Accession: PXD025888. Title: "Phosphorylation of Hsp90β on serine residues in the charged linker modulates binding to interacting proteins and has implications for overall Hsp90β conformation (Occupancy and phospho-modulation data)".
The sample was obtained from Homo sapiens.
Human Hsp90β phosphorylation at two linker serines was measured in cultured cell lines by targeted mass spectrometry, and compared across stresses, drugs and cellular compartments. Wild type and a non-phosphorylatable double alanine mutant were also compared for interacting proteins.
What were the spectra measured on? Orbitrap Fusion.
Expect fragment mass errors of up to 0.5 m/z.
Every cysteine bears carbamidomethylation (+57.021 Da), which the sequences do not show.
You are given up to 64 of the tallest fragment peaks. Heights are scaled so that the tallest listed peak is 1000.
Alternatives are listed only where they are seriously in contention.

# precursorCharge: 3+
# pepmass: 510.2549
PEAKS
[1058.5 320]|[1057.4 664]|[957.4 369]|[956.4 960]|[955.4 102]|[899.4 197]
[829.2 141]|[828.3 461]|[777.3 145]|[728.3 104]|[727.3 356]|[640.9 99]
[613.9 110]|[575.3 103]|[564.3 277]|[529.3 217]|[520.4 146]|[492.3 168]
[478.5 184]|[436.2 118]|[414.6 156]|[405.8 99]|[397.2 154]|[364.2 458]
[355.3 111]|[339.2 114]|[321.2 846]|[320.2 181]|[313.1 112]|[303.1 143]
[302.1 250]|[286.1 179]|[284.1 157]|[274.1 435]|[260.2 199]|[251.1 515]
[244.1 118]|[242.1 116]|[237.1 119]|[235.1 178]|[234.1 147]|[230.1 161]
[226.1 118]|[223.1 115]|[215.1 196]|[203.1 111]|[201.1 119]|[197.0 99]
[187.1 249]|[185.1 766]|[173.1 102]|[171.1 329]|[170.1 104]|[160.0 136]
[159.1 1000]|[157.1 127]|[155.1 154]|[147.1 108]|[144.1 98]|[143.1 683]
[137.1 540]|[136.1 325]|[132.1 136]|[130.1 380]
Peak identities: 185.1 is y1 +R(+10) | 321.2 is y2 +K(+8) | 436.2 is y3 +D | 564.3 is y4 +Q | 727.3 is y5 +Y | 364.2 is y5^2 | 828.3 is y6 +T | 414.6 is y6^2 | 899.4 is y7 +A | 956.4 is y8 +G | 1057.4 is y9 +T | 529.3 is y9^2 | 171.1 is b2 +VA | 286.1 is b3 +D | 405.8 is y6-H2O^2 | 143.1 is a2 | 136.1 is imm Y | 159.1 is imm W | 728.3 is y5+i | 829.2 is y6+i | 957.4 is y8+i | 1058.5 is y9+i
Proposed peptides:
1. VADWTGATYQDK(+8)R(+10) 99%
Calculated mass: 1527.7437 Da | Precursor error: -0.5 ppm | Share of listed intensity explained: 56% | Bond coverage: 11 of 12